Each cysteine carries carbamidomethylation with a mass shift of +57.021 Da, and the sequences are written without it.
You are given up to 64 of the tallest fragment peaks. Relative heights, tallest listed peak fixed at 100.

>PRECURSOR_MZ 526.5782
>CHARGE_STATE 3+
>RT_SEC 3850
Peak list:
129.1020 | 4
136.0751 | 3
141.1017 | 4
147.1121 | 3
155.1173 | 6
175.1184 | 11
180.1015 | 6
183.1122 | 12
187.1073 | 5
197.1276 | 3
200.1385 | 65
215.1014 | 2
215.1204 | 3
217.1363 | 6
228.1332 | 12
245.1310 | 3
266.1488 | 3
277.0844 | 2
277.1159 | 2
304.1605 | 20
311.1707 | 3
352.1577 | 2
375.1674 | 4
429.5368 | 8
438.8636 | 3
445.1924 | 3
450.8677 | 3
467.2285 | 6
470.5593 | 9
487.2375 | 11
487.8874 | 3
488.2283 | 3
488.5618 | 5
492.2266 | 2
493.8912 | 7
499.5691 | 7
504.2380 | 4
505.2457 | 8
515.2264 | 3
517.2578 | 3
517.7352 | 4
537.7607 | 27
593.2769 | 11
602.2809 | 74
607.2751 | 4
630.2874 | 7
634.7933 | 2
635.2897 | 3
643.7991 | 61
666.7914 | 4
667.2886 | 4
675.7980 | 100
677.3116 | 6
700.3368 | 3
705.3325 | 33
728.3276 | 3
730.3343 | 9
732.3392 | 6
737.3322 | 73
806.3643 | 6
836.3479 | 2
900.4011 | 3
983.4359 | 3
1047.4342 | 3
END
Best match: NLM(+15.99)ETSRPEAEER, probability 99%
Modifications: oxidation on M3
Molecular formula: C62H104N20O26S
Calculated mass: 1576.7151 Da
Intensity explained: 62%
Cleavages seen: 9 of 12
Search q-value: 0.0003
Observed mass: 1576.713 Da
Stretches of unproven order: S6-R7, P8-E9, A10-E11
Assigned peaks: y1 at 175.12, y2 at 304.16, y4 at 504.24, y6 at 730.33, y8²⁺ at 487.24, y9²⁺ at 537.76, y10²⁺ at 602.28, y11²⁺ at 675.80, y11³⁺ at 450.87, y12²⁺ at 732.34, y12³⁺ at 488.56, b2 at 228.13, b3 at 375.17, y10-H2O²⁺ at 593.28, y11-CH4SO²⁺ at 643.80, y11-H2O²⁺ at 666.79, y11-NH3²⁺ at 667.29, y12-CH4SO²⁺ at 700.34, b3-CH4SO at 311.17, a2 at 200.14, p-CH4SO³⁺ at 505.25, int(M(+15.99)E) at 277.08

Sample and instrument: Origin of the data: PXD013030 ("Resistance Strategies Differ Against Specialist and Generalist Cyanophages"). Digestion was done with trypsin. Acquired on Q Exactive with HCD.